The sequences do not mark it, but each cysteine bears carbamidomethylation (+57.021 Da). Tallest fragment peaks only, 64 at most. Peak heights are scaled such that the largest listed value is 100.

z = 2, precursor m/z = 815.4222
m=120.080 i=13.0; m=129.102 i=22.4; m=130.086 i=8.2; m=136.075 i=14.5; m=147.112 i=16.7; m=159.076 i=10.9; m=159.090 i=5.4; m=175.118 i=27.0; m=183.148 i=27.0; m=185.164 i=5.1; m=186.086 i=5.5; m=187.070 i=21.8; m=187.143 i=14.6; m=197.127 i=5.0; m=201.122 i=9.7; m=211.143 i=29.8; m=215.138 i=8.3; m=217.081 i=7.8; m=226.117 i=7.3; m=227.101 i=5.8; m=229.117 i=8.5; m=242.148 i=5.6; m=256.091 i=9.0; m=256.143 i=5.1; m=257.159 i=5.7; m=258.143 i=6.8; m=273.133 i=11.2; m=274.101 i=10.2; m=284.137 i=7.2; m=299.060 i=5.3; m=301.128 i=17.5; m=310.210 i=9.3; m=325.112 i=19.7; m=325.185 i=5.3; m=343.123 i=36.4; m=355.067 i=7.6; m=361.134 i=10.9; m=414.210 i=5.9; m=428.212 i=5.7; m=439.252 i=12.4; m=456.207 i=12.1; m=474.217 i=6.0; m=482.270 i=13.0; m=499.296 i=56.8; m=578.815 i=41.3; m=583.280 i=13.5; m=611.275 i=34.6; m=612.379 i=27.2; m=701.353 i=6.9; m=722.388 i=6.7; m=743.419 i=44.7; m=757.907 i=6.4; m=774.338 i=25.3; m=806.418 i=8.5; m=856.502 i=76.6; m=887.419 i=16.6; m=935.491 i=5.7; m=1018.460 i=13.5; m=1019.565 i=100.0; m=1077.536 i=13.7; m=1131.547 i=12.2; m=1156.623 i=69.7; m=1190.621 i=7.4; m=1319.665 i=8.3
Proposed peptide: DASSIHYLMLPQVR
Confidence: 99%
Modifications: none
Calculated mass: 1628.8345 Da
Error: -2.8 ppm
Explained intensity: 77%
Bond coverage: 11 of 13
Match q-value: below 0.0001
Protein's organism: Sparus aurata
Precursor neutral mass: 1628.830 Da
Order not shown by the fragments: P11-V13
Peak labels: 136.075 [imm(Y)] | 159.076 [a2] | 175.118 [y1] | 183.148 [int. LP-CO] | 187.070 [b2] | 201.122 [int. SI] | 211.143 [int. LP] | 226.117 [int. PQ] | 256.091 [b3-H2O] | 257.159 [y2-NH3] | 273.133 [int. HY-CO] | 274.101 [b3] | 301.128 [int. HY] | 325.185 [int. PQV] | 343.123 [b4-H2O] | 361.134 [b4] | 414.210 [int. IHY] | 456.207 [b5-H2O] | 474.217 [b5] | 482.270 [y4-NH3] | 499.296 [y4] | 578.815 [y9²⁺] | 583.280 [a6] | 611.275 [b6] | 612.379 [y5] | 722.388 [y12²⁺] | 743.419 [y6] | 757.907 [y13²⁺] | 774.338 [b7] | 806.418 [parent-H2O²⁺] | 856.502 [y7] | 887.419 [b8] | 1018.460 [b9] | 1019.565 [y8] | 1131.547 [b10] | 1156.623 [y9]

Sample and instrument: Sample from Sparus aurata. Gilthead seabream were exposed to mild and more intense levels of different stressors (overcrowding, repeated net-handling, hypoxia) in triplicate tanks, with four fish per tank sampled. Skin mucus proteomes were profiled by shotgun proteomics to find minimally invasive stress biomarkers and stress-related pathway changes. Sample conditions: material: skin mucus; treatment: hypoxia. The proteins were cleaved with trypsin. MS used: Q Exactive.